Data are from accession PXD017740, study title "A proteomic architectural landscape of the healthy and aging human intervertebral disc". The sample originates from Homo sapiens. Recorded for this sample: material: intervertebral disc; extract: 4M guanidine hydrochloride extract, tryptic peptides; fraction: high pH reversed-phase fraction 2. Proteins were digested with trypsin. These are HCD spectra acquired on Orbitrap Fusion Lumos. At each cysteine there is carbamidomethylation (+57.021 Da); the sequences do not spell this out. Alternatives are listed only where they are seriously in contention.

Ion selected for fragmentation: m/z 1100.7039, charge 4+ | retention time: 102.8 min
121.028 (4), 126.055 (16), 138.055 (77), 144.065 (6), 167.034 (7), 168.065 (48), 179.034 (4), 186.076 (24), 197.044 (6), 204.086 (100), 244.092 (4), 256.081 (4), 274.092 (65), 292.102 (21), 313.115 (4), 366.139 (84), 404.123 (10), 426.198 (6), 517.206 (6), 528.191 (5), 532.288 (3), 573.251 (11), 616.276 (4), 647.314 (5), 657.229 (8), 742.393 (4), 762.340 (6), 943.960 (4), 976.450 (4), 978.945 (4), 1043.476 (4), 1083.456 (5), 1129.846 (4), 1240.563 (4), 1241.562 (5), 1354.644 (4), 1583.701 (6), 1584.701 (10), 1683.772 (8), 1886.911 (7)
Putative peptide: none found
Precursor neutral mass: 4398.786 Da